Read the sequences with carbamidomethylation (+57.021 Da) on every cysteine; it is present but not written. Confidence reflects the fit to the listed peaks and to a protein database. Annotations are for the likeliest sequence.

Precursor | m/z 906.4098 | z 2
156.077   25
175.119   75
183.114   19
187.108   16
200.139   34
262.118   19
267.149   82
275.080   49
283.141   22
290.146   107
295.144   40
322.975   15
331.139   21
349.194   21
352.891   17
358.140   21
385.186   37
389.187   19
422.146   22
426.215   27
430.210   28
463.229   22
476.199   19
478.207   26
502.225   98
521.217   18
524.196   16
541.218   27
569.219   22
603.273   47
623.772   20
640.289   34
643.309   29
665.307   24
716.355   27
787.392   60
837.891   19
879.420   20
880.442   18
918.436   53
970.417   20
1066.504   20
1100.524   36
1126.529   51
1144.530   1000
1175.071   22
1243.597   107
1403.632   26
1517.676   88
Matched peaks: 175.119 -> y1 | 290.146 -> y2 | 502.225 -> y4 | 603.273 -> y5 | 716.355 -> y6 | 787.392 -> y7 | 918.436 -> y8 | 1144.530 -> y10 | 1243.597 -> y11 | 1403.632 -> y12 | 1517.676 -> y14 | 295.144 -> b2 | 569.219 -> b5 | 1126.529 -> y10-H2O | 267.149 -> a2 | 262.118 -> internal FGG | 275.080 -> internal GGC | 358.140 -> internal PEM | 422.146 -> internal FGGC | 643.309 -> internal PEMALT
Top hit: FFGGCVPEMALTPDDR
Probability: 99%
Mods: only the fixed ones
Calculated monoisotopic mass: 1810.8018 Da
Error: +1.8 ppm
Intensity explained: 75%
Cleavages seen: 11 of 15
Protein's organism: Mus musculus
Observed mass: 1810.805 Da

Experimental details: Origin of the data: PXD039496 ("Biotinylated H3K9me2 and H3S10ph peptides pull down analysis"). Taxonomy: Mus musculus. Experimental condition: strain: EGFP-SSC cell line; material: spermatogonial stem cell lysate; treatment: H3S10ph peptide bait; time: 48 h differentiation co-culture; extract: biotin-streptavidin peptide pull-down, on-bead digest. Proteins were digested with trypsin. For these measurements the instrument was Orbitrap Fusion Lumos. Fragment m/z values are singly charged equivalents where a charge could be assigned, and as recorded otherwise.